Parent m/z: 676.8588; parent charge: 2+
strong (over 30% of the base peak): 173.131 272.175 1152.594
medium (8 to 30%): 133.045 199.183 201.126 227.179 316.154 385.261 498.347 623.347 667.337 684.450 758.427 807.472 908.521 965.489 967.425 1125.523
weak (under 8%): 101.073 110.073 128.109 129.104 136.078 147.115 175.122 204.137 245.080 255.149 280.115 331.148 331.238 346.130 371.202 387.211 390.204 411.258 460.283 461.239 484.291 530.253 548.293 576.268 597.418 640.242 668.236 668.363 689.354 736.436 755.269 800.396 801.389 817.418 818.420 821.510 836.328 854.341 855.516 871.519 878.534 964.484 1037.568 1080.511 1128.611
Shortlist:
1. TVDETALYEALK [firm]
Modified residues: none
Molecular formula: C60H97N13O22
Monoisotopic mass: 1351.6871 Da
Backbone bonds with an ion: 9 of 11
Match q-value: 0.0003
Neutral mass: 1351.703 Da
Order taken from the database: T1-V2, A10-L11
Assigned peaks:
a2	173.13
y10	1152.59
b2	201.13
y8	908.52
y7	807.47
y5	623.35
b3	316.15
imm. Y	136.08
y6	736.44
y1-H2O	129.10
y9	1037.57
y3	331.24
y1	147.12
y4	460.28
internal-DET	346.13
Probably co-isolated: LLC[Carbamidomethyl]FQLDAGEGK, charge 2, m/z 675.85; its peaks: y2 204.14, b2 227.18, b3 387.21, y4 390.20, y5 461.24, y6 576.27, y7 689.35, y8 817.42, y9 964.48

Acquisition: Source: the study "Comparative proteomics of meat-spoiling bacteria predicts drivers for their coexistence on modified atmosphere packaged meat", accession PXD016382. Proteins were digested with trypsin. Spectra from Q Exactive HF-X, fragmentation method HCD.